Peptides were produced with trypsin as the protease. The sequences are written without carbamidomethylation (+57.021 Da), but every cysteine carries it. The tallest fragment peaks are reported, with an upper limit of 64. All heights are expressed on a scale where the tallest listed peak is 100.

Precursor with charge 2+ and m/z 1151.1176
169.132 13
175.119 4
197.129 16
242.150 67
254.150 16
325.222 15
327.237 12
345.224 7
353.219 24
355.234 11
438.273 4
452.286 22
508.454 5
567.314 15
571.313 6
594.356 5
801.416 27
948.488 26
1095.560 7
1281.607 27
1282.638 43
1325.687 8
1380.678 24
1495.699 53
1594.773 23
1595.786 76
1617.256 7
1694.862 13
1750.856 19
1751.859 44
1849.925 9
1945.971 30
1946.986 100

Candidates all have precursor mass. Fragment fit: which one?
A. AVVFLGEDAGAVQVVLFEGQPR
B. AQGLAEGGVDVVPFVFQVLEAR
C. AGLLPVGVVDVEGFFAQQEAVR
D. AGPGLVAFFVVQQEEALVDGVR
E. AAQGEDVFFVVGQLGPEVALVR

Best fit: C

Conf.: almost certain, 99%
Peaks accounted for:
ion	m/z
y1	175.119
y3	345.224
y7	801.416
y8	948.488
y9	1095.560
y11	1281.607
y12	1380.678
y13	1495.699
y14	1594.773
y16	1750.856
y17	1849.925
y18	1946.986
b3	242.150
b4	355.234
b5	452.286
a4	327.237
PV-CO internal	169.132
PV internal	197.129
PVG internal	254.150
PVGV internal	353.219
PVGVVD internal	567.314